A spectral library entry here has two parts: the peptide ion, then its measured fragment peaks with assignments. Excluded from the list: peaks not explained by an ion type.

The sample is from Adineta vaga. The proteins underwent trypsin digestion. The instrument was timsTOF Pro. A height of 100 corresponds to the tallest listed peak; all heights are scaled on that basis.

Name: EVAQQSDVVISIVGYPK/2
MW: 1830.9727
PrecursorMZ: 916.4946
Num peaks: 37
244.165 24 y2
299.171 10 internal VAQ
400.220 7 a4
410.207 10 b4-H2O
427.233 6 internal VAQQ
428.216 27 b4
459.183 7 internal QQSD
464.252 27 y4
538.264 19 b5-H2O
539.250 9 b5-NH3
556.274 41 b5
563.322 49 y5
625.300 18 b6-H2O
643.306 11 b6
676.410 23 y6
740.319 22 b7-H2O
758.330 32 b7
763.437 100 y7
829.409 9 a8
839.391 23 b8-H2O
857.405 44 b8
876.520 93 y8
907.485 22 prec-H2O^2+
938.458 16 b9-H2O
956.467 32 b9
975.591 83 y9
1069.556 24 b10
1074.659 37 y10
1189.687 12 y11
1190.686 13 y11 13C
1276.714 77 y12
1387.748 6 y13-NH3
1404.776 26 y13
1425.755 7 b14
1514.824 36 y14-H2O
1532.834 43 y14
1603.876 50 y15
P(correct): 99%

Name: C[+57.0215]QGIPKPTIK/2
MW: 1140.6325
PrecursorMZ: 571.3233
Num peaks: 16
272.072 4 b2-NH3
289.094 13 b2
346.118 33 b3
431.207 18 a4
440.289 5 y4-H2O
458.299 43 y4
459.205 13 b4
537.344 16 internal PKPTI
586.393 6 y5
665.433 6 y6-H2O
683.447 100 y6
796.529 9 y7
853.550 34 y8
964.577 3 y9-NH3
981.609 3 y9
1141.642 76 prec
P(correct): 99%

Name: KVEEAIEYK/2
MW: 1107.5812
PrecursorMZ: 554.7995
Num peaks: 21
292.166 4 y2-H2O
310.175 28 y2
330.130 10 internal EEA
357.214 4 b3
358.163 11 internal VEE
421.210 20 y3-H2O
439.220 19 y3
443.216 11 internal EEAI
540.267 4 b5-NH3
546.287 23 prec-NH3^2+
552.306 11 y4
557.289 10 b5
623.341 17 y5
642.380 12 a6
653.351 6 b6-NH3
670.376 23 b6
752.384 39 y6
799.419 29 b7
863.419 9 y7-H2O
881.426 100 y7
980.495 52 y8
P(correct): 99%